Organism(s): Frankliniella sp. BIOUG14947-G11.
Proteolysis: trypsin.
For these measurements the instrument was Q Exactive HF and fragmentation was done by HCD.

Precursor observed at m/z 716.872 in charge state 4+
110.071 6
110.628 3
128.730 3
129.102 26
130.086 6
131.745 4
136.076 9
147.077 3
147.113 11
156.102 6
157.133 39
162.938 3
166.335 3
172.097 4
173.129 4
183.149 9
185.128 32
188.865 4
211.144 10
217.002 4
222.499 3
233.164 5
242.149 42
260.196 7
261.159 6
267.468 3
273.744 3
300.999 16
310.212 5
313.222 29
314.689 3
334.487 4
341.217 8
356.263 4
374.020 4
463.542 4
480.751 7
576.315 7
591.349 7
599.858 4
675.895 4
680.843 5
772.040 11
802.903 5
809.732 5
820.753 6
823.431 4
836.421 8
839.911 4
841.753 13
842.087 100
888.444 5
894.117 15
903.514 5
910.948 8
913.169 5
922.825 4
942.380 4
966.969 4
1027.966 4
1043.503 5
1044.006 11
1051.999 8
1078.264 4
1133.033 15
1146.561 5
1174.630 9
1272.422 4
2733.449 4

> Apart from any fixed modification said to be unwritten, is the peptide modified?
Yes, namely hydroxyisobutyrylation on K15.

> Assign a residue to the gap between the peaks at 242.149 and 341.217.
A gap of 99.068 fits valine (V), residue mass 99.068.

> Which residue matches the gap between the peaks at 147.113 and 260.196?
gap=113.083; residue=leucine or isoleucine (L/I); residue mass=113.084

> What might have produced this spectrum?
ALGVPLVEHQTDLMK[hydroxyisobutyryl]GEHMTPAYLK (prob. 90%)

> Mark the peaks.
y21^3 at 842.087, b3 at 242.149, a2 at 157.133, b2 at 185.128, a4 at 313.222, y1-H2O at 129.102, y23^3 at 894.117, y19^3 at 772.040, y1 at 147.113, y17^2+i at 1044.006, int. PL at 211.144, imm. Y at 136.076, int. PL-CO at 183.149, y15^2 at 910.948, b4 at 341.217, y5 at 591.349, y2 at 260.196, int. PLVEH at 576.315, y8^2 at 480.751, y1-NH3 at 130.086, imm. H at 110.071, int. VPL at 310.212, y20^3 at 809.732, y11^2 at 680.843, y13^2 at 802.903, y17^2 at 1043.503, y10 at 1146.561, y7 at 823.431

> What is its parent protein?
Glutathione S-transferase 1 (LOC113202715, A0A9C6XVB2, Frankliniella occidentalis), residues 23 to 47.

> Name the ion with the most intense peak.
m/z 842.087 is identified as y21^3, representing the last 21 residues (PLVEHQTDLMKGEHMTPAYLK), charge 3+.

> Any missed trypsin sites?
There are none.

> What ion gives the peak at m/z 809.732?
It is y20^3 at m/z 809.732: the last 20 residues (LVEHQTDLMKGEHMTPAYLK), charge 3+.